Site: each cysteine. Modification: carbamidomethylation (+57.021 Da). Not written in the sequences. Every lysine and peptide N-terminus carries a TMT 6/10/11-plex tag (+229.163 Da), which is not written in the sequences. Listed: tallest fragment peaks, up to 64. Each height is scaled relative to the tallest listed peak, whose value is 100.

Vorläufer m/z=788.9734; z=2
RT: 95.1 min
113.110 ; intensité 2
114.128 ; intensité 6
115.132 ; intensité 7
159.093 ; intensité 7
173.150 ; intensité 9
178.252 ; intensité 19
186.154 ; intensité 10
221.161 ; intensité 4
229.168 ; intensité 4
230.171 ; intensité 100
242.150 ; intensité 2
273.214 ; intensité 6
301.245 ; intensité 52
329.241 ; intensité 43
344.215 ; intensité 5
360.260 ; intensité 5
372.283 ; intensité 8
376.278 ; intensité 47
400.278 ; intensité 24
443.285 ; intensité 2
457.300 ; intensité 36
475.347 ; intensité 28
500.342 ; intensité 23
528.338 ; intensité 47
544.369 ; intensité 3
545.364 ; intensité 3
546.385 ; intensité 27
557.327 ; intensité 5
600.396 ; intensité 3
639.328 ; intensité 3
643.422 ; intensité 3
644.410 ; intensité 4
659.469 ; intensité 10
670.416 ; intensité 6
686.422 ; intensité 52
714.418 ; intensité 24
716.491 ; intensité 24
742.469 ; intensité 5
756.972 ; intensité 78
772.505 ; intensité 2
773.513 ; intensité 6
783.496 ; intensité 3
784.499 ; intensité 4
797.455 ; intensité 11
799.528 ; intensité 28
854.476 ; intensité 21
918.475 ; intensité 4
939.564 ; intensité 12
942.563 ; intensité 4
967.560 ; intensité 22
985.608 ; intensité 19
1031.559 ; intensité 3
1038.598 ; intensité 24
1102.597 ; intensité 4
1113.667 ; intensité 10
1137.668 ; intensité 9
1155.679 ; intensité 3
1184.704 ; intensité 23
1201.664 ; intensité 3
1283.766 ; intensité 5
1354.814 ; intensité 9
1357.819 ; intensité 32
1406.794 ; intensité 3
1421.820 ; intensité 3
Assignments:
y1 +K 376.278
y2 +V 475.347
y3 +A 546.385
y4 +L 659.469
y5 +G 716.491
b1 +V 329.241
b2 +A 400.278
b3 +G 457.300
b4 +A 528.338
b5 +W 714.418
b7 +M(+15.99)G 918.475
b8 +L 1031.559
b9 +A 1102.597
b10 +V 1201.664
y6-CH4SO 799.528
y7-CH4SO 985.608
y9-CH4SO 1113.667
y10-CH4SO 1184.704
b6-CH4SO 797.455
b7-CH4SO 854.476
b8-CH4SO 967.560
b9-CH4SO 1038.598
b10-CH4SO 1137.668
a1 301.245
a2 372.283
a4 500.342
a5 686.422
precursor-CH4SO 2+ 756.972
int. GLA 242.150
imm W 159.093
tag ion 230.171
Sequence: VAGAWM(+15.99)GLAVK [0.99]
Elemental formula: C67[13C]8H123N15[15N]2O17S
Share of listed intensity explained: 80%
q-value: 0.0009
From protein: Uncharacterized protein (Dhaf_0247, B8G0P6)
Protein positions: 293-303
Protein's organism: Desulfitobacterium hafniense
Precursor neutral mass: 1575.932 Da

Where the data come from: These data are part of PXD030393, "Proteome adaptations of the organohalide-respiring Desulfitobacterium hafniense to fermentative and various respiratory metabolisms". Taxonomy: Desulfitobacterium hafniense DCB-2. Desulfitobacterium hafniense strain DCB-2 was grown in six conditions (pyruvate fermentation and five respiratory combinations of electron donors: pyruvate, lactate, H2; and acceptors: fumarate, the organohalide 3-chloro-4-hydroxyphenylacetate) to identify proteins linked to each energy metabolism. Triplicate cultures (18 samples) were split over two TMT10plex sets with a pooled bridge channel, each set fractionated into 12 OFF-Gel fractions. Conditions of this sample: strain: DCB-2; material: cells; extract: OFF-Gel peptide fraction; fraction: 12. Protease used: trypsin. Instrument used: Orbitrap Fusion Lumos. Fragmentation used: HCD.